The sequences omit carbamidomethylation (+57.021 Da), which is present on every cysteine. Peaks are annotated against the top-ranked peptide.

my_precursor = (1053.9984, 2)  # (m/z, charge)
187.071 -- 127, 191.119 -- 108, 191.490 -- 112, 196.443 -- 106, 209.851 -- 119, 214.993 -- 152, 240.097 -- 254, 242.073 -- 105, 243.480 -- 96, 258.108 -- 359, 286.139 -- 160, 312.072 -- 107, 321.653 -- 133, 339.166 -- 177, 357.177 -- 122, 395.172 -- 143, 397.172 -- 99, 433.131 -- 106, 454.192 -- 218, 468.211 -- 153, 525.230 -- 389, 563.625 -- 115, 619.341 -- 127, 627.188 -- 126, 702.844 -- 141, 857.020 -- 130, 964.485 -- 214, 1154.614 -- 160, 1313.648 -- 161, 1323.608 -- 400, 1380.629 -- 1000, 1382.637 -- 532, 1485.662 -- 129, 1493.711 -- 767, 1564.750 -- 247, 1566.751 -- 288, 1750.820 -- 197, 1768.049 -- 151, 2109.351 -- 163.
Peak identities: 619.341 is y5 | 1323.608 is y11 | 1380.629 is y12 | 1493.711 is y13 | 1564.750 is y14 | 1750.820 is y16 | 258.108 is b2 | 357.177 is b3 | 240.097 is b2-H2O | 339.166 is b3-H2O | 454.192 is b4-H2O | 525.230 is b5-H2O | 187.071 is DA internal | 286.139 is VDA internal
Proposed peptide: EQVDAALGSEEMVETLTER
Confidence in the match: 90%
Alternatives: none
Modified residues: none
Chemical formula: C86H143N23O36S
Calculated mass: 2105.9787 Da
Bond coverage: 7 of 18
Protein match: Dynactin subunit 1 (DCTN1, A0A671VQY2)
Location: 429-447
Species: Sparus aurata
Order not shown by the fragments: E1-Q2, D4-A5, S9-E14, T15-R19

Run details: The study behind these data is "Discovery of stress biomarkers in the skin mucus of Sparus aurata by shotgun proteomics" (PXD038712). Taxonomy: Sparus aurata. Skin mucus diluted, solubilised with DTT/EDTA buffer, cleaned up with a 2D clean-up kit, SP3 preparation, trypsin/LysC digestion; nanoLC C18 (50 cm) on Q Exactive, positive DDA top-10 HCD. The sample: material: skin mucus; treatment: hypoxia. Protease: trypsin. The data come from Q Exactive.